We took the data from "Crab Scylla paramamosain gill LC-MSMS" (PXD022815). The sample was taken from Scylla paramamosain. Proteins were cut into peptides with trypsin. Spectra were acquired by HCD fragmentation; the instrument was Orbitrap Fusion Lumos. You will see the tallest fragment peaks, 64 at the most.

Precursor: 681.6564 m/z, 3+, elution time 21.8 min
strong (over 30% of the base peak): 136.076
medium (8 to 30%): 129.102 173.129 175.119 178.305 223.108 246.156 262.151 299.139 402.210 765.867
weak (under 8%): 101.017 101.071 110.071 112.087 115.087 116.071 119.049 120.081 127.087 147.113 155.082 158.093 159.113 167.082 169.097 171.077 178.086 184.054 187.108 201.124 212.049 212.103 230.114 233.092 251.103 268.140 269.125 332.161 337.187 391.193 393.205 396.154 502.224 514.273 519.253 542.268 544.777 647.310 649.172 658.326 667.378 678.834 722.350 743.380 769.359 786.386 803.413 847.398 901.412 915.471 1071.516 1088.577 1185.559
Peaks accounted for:
- y_1, 175.119
- y_2, 262.151
- y_3, 391.193
- y_4, 519.253
- y_6, 803.413
- y_6++, 402.210
- y_9++, 544.777
- y_12++, 678.834
- y_13++, 722.350
- y_14++, 765.867
- y_15++, 847.398
- b_2, 187.108
- y_1-NH3, 158.093
- y_4-NH3, 502.224
- y_5-NH3, 658.326
- y_6-NH3, 786.386
- y_6-H2O++, 393.205
- y_7-NH3, 901.412
- y_9-NH3, 1071.516
- y_10-NH3, 1185.559
- b_2-H2O, 169.097
- b_3-H2O, 332.161
- a_2, 159.113
- internal-GP-CO, 127.087
- internal-GP, 155.082
- internal-PN, 212.103
- internal-SY-CO, 223.108
- internal-SY-H2O, 233.092
- internal-SY, 251.103
- internal-GPN, 269.125
- internal-QRQE, 542.268
- imm(Q), 101.071
- imm(R-NH3), 112.087
- imm(Y), 136.076
Ranking:
  VSYYSSGPNGLDQRQESR 0.99
PTMs: none | Calculated mass: 2041.9453 Da | Precursor error: +1.0 ppm | Backbone bonds with an ion: 11 of 17 | Protein: Uncharacterized protein (O3P69_006335, A0AAW0U1Y2) | Protein positions: 274-291 | Organism: Scylla paramamosain | Precursor neutral mass: 2041.947 Da